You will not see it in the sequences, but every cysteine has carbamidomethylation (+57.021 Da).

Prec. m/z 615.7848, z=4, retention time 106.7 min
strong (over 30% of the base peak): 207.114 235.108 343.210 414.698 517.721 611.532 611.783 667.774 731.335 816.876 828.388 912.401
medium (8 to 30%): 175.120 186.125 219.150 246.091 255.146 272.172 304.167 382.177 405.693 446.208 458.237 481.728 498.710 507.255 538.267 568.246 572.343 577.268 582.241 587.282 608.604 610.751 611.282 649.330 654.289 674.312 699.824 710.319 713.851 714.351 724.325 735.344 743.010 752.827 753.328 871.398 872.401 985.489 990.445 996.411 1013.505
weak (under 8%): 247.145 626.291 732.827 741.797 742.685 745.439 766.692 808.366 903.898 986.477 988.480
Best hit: YAFVGVPFDEGNIGKPGSEDAPR with a calcium ion in place of two protons (+37.947 Da); the site is not settled
Confidence: probable, 90%
Alternatives: none close
Neutral mass: 2459.110 Da
Ions assigned: 175.120 [y1 +R], 272.172 [y2 +P], 343.210 [y3 +A], 458.237 [y4 +D], 587.282 [y5 +E], 674.312 [y6 +S], 731.335 [y7 +G], 828.388 [y8 +P], 414.698 [y8++], 1013.505 [y10 +GK], 507.255 [y10++], 649.330 [y13++ +GNI], 713.851 [y14++ +E], 912.401 [y17++ +PFD[Cation:Ca]], 608.604 [y17+++], 990.445 [y19++ +GV], 742.685 [y21+++ +FV], 235.108 [b2 +YA], 382.177 [b3 +F], 538.267 [b5 +VG], 816.876 [b15++], 255.146 [y2-NH3], 405.693 [y8-H2O++], 808.366 [b15-NH3++], 207.114 [a2], 611.282 [p-H2O++++], 611.532 [p-NH3++++], 186.125 [internal-GK], 219.150 [internal-FV-CO], 247.145 [internal-FV], 304.167 [internal-FVG], 611.783 [p-NH3++++ isotope], 714.351 [y14++ isotope]

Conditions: The digestion used trypsin. The spectra were recorded on Q Exactive.